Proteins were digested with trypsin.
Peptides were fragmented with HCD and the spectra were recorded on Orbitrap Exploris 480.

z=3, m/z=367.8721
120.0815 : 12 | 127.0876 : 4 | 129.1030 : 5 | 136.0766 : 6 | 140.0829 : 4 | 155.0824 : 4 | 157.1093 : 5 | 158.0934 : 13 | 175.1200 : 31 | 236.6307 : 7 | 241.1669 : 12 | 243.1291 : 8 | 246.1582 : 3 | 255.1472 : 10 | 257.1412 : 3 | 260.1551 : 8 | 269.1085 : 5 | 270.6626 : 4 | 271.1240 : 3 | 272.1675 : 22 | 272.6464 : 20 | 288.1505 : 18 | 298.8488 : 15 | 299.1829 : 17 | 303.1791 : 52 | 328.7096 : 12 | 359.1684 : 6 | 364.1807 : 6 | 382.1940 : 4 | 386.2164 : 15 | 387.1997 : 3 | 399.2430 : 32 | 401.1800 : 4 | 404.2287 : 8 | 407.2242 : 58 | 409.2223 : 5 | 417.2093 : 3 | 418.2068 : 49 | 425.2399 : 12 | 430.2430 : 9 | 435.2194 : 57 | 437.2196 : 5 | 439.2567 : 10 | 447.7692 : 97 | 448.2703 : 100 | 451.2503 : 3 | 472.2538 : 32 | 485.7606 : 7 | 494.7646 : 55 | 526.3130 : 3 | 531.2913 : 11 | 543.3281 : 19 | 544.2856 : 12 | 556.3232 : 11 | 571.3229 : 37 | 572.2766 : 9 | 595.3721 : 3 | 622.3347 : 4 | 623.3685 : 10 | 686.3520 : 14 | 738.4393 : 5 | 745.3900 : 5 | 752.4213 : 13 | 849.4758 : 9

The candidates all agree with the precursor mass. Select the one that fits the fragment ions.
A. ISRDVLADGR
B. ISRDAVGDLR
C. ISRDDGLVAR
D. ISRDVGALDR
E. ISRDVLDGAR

Answer: E
The matched b and y ions number 9 for A, 6 for B, 7 for C, 8 for D and 11 for E.

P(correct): 0.99
Annotation:
157.1093: y1-H2O
158.0934: y1-NH3
175.1200: y1
236.6307: b4²⁺
246.1582: y2
257.1412: y5-H2O²⁺
303.1791: y3
359.1684: int(SRD)
401.1800: y4-NH3
418.2068: y4
451.2503: y8²⁺
472.2538: b4
485.7606: y9-H2O²⁺
494.7646: y9²⁺
531.2913: y5
543.3281: a5
571.3229: b5
745.3900: y7